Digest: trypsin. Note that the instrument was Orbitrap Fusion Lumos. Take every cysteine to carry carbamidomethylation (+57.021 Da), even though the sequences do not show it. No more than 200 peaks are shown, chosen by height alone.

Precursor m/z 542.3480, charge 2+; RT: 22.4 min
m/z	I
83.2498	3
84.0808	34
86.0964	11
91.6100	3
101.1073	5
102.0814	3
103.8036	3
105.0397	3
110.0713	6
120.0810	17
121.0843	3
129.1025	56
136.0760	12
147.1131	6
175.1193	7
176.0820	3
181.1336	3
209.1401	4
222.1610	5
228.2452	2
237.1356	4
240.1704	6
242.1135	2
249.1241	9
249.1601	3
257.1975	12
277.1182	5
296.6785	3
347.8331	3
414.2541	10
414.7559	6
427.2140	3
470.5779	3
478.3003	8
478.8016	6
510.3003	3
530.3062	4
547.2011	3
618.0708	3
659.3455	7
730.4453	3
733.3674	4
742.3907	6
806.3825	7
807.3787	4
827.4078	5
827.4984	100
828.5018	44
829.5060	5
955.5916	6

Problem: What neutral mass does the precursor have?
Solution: Mass (neutral) 1082.681 Da, computed as (m/z − 1.00728) × 2.

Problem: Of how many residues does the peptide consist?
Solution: Residue count: 9.

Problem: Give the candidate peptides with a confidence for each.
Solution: KKPSEILLR
Est. probability: 99%
Alternatives: none found

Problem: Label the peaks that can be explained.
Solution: Imm-K-NH3 at 84.0808 | Imm-L/I at 86.0964 | a1 at 101.1073 | y1 at 175.1193 | b2-NH3 at 240.1704 | b2 at 257.1975 | y7^2+ at 414.2541 | y7^2+ 13C at 414.7559 | y8^2+ at 478.3003 | y8^2+ 13C at 478.8016 | y6 at 730.4453 | y7 at 827.4984 | y7 13C at 828.5018 | y7 13C2 at 829.5060 | y8 at 955.5916

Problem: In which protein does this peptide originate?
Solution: Nucleoside deaminase (CTM59_01760, A0A246ETK9), residues 128 to 136 (not unique: other genes encoding it, 7).

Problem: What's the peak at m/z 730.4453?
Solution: For m/z 730.4453, the assignment is y6: the last 6 residues (SEILLR), charge 1+.

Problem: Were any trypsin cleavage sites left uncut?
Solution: The chain stayed uncut after K1, which makes 1.

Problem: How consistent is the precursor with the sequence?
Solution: theoretical_mz=542.3479; error=+0.2 ppm.